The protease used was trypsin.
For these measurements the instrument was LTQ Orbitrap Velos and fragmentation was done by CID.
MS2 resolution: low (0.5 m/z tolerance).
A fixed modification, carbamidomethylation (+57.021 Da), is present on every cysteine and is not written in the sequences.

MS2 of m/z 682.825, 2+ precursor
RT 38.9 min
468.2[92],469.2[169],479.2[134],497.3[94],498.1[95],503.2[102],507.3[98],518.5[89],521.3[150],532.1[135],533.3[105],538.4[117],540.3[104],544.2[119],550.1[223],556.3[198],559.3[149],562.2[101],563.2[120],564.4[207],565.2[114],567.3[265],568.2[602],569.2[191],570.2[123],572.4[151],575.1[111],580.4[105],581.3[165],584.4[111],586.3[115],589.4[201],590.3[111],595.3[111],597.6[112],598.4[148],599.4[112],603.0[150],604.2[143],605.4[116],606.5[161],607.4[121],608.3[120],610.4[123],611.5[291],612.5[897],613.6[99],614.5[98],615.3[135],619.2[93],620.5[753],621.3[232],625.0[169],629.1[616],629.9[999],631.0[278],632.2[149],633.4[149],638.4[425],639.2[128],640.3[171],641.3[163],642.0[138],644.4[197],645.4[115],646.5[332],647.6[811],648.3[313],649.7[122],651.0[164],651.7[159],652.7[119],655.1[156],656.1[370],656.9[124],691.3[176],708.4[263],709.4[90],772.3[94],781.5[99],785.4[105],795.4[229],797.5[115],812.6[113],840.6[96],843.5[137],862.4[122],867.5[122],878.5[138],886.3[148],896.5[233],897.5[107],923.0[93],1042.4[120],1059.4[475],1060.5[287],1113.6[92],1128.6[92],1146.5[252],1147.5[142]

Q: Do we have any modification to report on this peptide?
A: Yes, modified as follows: a heavy SILAC label on K2.

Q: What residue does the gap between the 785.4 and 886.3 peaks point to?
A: The interval measures 100.9 and matches threonine (T), residue mass 101.0.

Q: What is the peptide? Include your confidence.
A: DK[Label:13C(6)15N(2)]LNTQSTYSEA
How sure: firm
Other possibilities: none close

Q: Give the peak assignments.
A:
| m/z | ion |
|---|---|
| 469.2 | y4 |
| 479.2 | b4 |
| 563.2 | b5-NH3 |
| 580.4 | b5 |
| 638.4 | b11^2 |
| 708.4 | b6 |
| 709.4 | b6+i |
| 785.4 | y7 |
| 795.4 | b7 |
| 878.5 | b8-H2O |
| 886.3 | y8 |
| 896.5 | b8 |
| 897.5 | b8+i |
| 1059.4 | b9 |
| 1060.5 | b9+i |
| 1113.6 | y10 |
| 1146.5 | b10 |
| 1147.5 | b10+i |